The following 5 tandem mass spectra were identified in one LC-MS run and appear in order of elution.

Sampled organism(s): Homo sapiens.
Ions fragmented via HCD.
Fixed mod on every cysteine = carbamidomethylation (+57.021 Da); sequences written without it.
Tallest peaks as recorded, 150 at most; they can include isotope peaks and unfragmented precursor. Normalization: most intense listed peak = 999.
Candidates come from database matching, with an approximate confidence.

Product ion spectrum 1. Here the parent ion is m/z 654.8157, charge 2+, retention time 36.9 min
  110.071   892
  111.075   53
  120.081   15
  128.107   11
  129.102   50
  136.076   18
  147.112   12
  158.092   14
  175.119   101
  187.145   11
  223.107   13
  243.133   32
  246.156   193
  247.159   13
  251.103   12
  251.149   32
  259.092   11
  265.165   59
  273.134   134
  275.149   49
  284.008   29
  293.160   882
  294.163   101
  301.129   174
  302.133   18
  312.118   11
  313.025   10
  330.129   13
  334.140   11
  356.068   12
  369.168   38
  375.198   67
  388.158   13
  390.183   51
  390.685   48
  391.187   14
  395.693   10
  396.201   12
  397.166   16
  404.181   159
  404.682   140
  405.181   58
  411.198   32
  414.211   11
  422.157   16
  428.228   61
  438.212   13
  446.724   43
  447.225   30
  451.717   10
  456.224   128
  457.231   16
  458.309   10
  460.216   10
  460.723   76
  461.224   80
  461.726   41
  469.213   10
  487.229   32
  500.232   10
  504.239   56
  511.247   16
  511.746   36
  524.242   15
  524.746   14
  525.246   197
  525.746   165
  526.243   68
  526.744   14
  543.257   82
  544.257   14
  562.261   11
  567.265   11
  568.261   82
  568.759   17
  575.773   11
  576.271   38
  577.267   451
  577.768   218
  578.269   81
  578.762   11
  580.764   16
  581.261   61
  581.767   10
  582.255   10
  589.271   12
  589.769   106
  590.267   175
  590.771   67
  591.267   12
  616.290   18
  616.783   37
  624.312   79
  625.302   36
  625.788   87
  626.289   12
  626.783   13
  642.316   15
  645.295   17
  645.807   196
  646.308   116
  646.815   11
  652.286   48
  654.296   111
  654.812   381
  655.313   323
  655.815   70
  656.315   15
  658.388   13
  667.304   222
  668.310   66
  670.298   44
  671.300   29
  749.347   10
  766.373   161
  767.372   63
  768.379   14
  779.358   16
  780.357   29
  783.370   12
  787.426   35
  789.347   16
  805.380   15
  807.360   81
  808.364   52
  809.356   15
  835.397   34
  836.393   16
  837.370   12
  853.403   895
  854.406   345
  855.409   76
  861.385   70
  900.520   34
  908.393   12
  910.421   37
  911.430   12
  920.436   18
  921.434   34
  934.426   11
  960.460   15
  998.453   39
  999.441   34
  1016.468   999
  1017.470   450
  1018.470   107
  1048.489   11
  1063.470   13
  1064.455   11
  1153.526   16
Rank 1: [+42.0106]-LHYSVYEEAR (near certain)
Peak assignments: H immonium = 110.07; H immonium isotope = 111.08; a1 = 128.11; Y immonium = 136.08; y1-NH3 = 158.09; y1 = 175.12; int. YS-CO = 223.11; y2 = 246.16; y2 isotope = 247.16; int. YS = 251.10; int. EE = 259.09; a2 = 265.17; int. HY-CO = 273.13; b2-H2O = 275.15; b2 = 293.16; b2 isotope = 294.16; int. HY = 301.13; int. HY isotope = 302.13; int. EEA-H2O = 312.12; int. EEA = 330.13; y3 = 375.20; int. HYS = 388.16; int. YEE = 422.16; a3 = 428.23; b3-H2O = 438.21; b3 = 456.22; b3 isotope = 457.23; int. HYSV = 487.23; y4 = 504.24; b4-H2O = 525.25; b4 = 543.26; b4 isotope = 544.26; y9-H2O++ = 568.26; y9-H2O++ isotope = 568.76; y9++ = 577.27; y9++ isotope = 577.77; y9++ 2nd isotope = 578.27; b5-H2O = 624.31; prec-H2O++ = 645.81; prec-H2O++ isotope = 646.31; prec-H2O++ 2nd isotope = 646.82; prec++ = 654.81; prec++ isotope = 655.31; prec++ 2nd isotope = 655.82; prec++ 3rd isotope = 656.32; y5 = 667.30; y5 isotope = 668.31; y6-NH3 = 749.35; y6 = 766.37; y6 isotope = 767.37; y6 2nd isotope = 768.38; b6 = 805.38; y7-H2O = 835.40; y7-H2O isotope = 836.39; y7 = 853.40; y7 isotope = 854.41; y7 2nd isotope = 855.41; b7 = 934.43; y8-H2O = 998.45; y8-NH3 = 999.44; y8 = 1016.47; y8 isotope = 1017.47; y8 2nd isotope = 1018.47; b8 = 1063.47; y9 = 1153.53

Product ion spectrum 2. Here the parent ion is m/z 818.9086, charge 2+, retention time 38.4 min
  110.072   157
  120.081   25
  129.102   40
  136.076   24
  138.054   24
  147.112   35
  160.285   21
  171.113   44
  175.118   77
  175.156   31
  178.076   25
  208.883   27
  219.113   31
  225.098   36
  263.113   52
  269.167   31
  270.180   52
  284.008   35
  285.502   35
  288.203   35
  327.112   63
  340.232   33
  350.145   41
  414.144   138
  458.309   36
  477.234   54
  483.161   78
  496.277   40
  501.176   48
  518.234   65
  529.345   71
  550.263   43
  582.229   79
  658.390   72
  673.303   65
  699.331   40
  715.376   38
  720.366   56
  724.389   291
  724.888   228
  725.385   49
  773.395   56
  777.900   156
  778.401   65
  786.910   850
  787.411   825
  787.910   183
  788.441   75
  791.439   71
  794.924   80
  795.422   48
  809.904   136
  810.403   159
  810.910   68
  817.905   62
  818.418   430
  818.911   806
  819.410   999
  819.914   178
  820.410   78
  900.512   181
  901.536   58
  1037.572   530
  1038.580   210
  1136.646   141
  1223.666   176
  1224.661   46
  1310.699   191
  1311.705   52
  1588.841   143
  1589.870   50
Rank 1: [+42.0106]-M[+15.9949]HSSVHLEEAGILR (near certain)
Peak assignments: H immonium = 110.07; int. GI = 171.11; y1 = 175.12; int. HS = 225.10; b2-CH4SO = 263.11; y2 = 288.20; b2 = 327.11; b3-CH4SO = 350.15; b3 = 414.14; y4 = 458.31; b4-H2O = 483.16; b4 = 501.18; y5 = 529.35; b5-H2O = 582.23; y6 = 658.39; b6-CH4SO = 673.30; y13-H2O++ = 715.38; y13++ = 724.39; y13++ isotope = 724.89; y13++ 2nd isotope = 725.39; prec-CH4SO++ = 786.91; prec-CH4SO++ isotope = 787.41; prec-CH4SO++ 2nd isotope = 787.91; prec-H2O++ = 809.90; prec-NH3++ = 810.40; prec-NH3++ isotope = 810.91; prec++ = 818.91; prec++ isotope = 819.41; prec++ 2nd isotope = 819.91; prec++ 3rd isotope = 820.41; y8 = 900.51; y9 = 1037.57; y9 isotope = 1038.58; y10 = 1136.65; y11 = 1223.67; y11 isotope = 1224.66; y12 = 1310.70; y12 isotope = 1311.71

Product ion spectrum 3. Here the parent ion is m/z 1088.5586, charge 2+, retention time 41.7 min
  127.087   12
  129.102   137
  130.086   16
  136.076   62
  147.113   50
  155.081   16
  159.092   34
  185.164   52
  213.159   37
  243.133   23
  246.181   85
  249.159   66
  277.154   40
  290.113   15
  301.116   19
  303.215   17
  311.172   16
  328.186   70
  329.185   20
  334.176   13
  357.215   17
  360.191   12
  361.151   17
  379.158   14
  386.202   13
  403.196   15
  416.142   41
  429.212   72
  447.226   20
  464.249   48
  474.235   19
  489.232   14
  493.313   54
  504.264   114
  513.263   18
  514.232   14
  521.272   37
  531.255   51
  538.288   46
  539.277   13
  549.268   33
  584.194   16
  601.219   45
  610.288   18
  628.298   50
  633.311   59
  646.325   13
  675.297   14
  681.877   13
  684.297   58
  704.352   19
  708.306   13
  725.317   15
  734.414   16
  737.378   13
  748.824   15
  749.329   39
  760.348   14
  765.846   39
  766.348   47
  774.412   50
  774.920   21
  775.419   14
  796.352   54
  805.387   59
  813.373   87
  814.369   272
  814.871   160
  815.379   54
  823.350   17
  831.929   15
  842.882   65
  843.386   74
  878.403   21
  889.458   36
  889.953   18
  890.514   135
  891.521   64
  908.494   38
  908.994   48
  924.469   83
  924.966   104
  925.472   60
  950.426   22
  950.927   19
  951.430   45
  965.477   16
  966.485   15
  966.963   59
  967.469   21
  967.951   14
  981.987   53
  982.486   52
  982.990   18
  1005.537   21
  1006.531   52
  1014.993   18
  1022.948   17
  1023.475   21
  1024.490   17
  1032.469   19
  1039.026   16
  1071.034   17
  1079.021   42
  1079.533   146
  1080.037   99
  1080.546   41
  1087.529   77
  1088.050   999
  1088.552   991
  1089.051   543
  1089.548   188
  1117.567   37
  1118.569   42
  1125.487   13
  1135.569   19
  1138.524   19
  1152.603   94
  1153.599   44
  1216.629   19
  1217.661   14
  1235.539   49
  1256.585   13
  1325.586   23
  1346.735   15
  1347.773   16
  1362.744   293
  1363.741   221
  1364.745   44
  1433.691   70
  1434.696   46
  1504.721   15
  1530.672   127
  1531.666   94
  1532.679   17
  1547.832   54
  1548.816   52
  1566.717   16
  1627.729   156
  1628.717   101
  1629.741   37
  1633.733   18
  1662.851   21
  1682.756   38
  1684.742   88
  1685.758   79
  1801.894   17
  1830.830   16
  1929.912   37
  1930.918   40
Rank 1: VLDANDNAPIFDRPVYEVK as its M+1 isotope (very likely)
Peak assignments: y1-H2O = 129.10; y1-NH3 = 130.09; Y immonium = 136.08; y1 = 147.11; a2 = 185.16; b2 = 213.16; y2 = 246.18; int. DAN = 301.12; b3 = 328.19; y3-H2O = 357.22; int. PVY = 360.19; int. DAND = 416.14; int. PVYE = 489.23; b5 = 513.26; y4 = 538.29; b6-H2O = 610.29; b6 = 628.30; y11++ = 681.88; b7-NH3 = 725.32; y6 = 734.41; y13++ = 774.41; y13++ isotope = 774.92; y13++ 2nd isotope = 775.42; b8-NH3 = 796.35; b8 = 813.37; b8 isotope = 814.37; b8 2nd isotope = 815.38; y14++ = 831.93; y7 = 890.51; y7 isotope = 891.52; y16++ = 924.47; y16++ isotope = 924.97; y16++ 2nd isotope = 925.47; b17++ = 965.48; y17++ = 981.99; y17++ isotope = 982.49; y17++ 2nd isotope = 982.99; y8 = 1005.54; b18++ = 1014.99; prec-NH3++ = 1079.53; prec-NH3++ isotope = 1080.04; prec-NH3++ 2nd isotope = 1080.55; y9-NH3 = 1135.57; y9 = 1152.60; y9 isotope = 1153.60; y11 = 1362.74; y11 isotope = 1363.74; y11 2nd isotope = 1364.75; y13 = 1547.83; y14 = 1662.85; b17 = 1929.91; b17 isotope = 1930.92

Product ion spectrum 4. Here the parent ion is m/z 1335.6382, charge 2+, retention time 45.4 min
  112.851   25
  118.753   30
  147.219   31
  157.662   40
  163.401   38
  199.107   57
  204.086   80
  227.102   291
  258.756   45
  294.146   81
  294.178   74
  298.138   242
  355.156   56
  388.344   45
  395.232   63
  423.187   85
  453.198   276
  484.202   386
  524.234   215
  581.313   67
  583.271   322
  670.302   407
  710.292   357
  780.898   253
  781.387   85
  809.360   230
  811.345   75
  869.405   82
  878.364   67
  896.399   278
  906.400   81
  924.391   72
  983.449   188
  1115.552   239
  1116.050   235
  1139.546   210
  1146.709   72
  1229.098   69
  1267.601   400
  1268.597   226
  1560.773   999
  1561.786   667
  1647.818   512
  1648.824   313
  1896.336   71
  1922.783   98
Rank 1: [+42.0106]-ATPEPEAGEVSPPVGAGVNSNSWTFK (very likely)
Peak assignments: int. TP = 199.11; int. PE = 227.10; b3-H2O = 294.15; y2 = 294.18; int. PEA = 298.14; y3 = 395.23; b4-H2O = 423.19; int. PEPE = 453.20; int. PEAGE = 484.20; int. PEPEA = 524.23; y4 = 581.31; int. PEAGEV = 583.27; y15++ = 780.90; y7 = 869.41; a9 = 896.40; b9-H2O = 906.40; b9 = 924.39; y8 = 983.45; y22++ = 1115.55; y22++ isotope = 1116.05; y10 = 1139.55; y12 = 1267.60; y12 isotope = 1268.60; y15 = 1560.77; y15 isotope = 1561.79; y16 = 1647.82; y16 isotope = 1648.82

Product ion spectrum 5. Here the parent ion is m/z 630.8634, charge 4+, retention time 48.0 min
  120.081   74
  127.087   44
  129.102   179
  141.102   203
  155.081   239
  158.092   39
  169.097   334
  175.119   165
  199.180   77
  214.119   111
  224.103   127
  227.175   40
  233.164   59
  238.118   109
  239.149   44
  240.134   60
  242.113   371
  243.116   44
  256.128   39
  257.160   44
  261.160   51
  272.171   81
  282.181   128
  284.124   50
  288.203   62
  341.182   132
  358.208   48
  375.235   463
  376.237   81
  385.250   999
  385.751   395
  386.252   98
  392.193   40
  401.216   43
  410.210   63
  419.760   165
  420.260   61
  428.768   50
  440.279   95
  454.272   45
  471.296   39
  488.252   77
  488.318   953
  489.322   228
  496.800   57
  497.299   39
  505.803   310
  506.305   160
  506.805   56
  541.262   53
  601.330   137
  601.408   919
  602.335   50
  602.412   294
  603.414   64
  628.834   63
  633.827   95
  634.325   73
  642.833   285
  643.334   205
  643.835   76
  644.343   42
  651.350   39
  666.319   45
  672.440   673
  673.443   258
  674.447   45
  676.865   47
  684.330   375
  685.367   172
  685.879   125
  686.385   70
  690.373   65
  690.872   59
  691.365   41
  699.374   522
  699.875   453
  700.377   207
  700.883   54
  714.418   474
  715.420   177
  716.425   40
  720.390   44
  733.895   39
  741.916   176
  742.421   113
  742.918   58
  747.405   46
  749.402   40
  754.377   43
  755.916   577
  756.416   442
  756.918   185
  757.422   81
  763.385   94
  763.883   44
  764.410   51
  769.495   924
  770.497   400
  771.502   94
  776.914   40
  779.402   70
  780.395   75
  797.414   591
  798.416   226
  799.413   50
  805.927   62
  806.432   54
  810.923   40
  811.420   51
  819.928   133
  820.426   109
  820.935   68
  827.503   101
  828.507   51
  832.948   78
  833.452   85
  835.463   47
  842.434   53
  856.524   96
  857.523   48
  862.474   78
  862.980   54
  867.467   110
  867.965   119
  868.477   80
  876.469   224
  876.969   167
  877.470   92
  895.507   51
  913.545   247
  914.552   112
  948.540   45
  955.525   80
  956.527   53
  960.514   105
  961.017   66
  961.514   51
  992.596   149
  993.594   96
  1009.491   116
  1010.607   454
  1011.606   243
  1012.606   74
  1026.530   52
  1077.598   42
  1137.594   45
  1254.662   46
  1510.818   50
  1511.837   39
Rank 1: KQSGPGELPDKFIIPGSPAIISIR (very likely)
Peak assignments: b2-H2O++ = 120.08; int. GP-CO = 127.09; int. PA-CO = 141.10; int. GP = 155.08; y1-NH3 = 158.09; int. PA = 169.10; y1 = 175.12; int. II-CO = 199.18; int. SGP-H2O = 224.10; int. II = 227.18; int. FI-CO = 233.16; int. SPA-H2O = 238.12; b2-H2O = 239.15; b2-NH3 = 240.13; int. SGP = 242.11; int. SGP isotope = 243.12; int. SPA = 256.13; b2 = 257.16; int. FI = 261.16; int. PAI = 282.18; int. PGE = 284.12; y2 = 288.20; int. PDK = 341.18; y3-NH3 = 358.21; y3 = 375.24; y3 isotope = 376.24; y7++ = 385.25; y7++ isotope = 385.75; y7++ 2nd isotope = 386.25; b4 = 401.22; y8-H2O++ = 419.76; y8-H2O++ isotope = 420.26; y8++ = 428.77; y4-NH3 = 471.30; int. PDKF = 488.25; y4 = 488.32; y4 isotope = 489.32; y10-H2O++ = 496.80; y10-H2O++ isotope = 497.30; y10++ = 505.80; y10++ isotope = 506.31; y10++ 2nd isotope = 506.81; int. PDKFI = 601.33; y5 = 601.41; int. PDKFI isotope = 602.34; y5 isotope = 602.41; y5 2nd isotope = 603.41; b12-H2O++ = 633.83; b12-H2O++ isotope = 634.33; b12++ = 642.83; b12++ isotope = 643.33; b12++ 2nd isotope = 643.84; b7-H2O = 666.32; y6 = 672.44; y6 isotope = 673.44; y6 2nd isotope = 674.45; b7 = 684.33; b13-H2O++ = 690.37; b13-H2O++ isotope = 690.87; b13++ = 699.37; b13++ isotope = 699.88; b13++ 2nd isotope = 700.38; b13++ 3rd isotope = 700.88; int. PDKFII = 714.42; int. PDKFII isotope = 715.42; int. PDKFII 2nd isotope = 716.43; b14-NH3++ = 747.41; b14++ = 755.92; b14++ isotope = 756.42; b14++ 2nd isotope = 756.92; b14++ 3rd isotope = 757.42; y7 = 769.50; y7 isotope = 770.50; y7 2nd isotope = 771.50; b8-H2O = 779.40; b8-NH3 = 780.40; b8 = 797.41; b8 isotope = 798.42; b8 2nd isotope = 799.41; b16++ = 832.95; b16++ isotope = 833.45; y8 = 856.52; y8 isotope = 857.52; b17-H2O++ = 867.47; b17-H2O++ isotope = 867.97; b17++ = 876.47; b17++ isotope = 876.97; b17++ 2nd isotope = 877.47; y9 = 913.55; y9 isotope = 914.55; b19++ = 960.51; b19++ isotope = 961.02; b19++ 2nd isotope = 961.51; y10-H2O = 992.60; y10-H2O isotope = 993.59; b10 = 1009.49; y10 = 1010.61; y10 isotope = 1011.61; y10 2nd isotope = 1012.61; b11 = 1137.59; b14 = 1510.82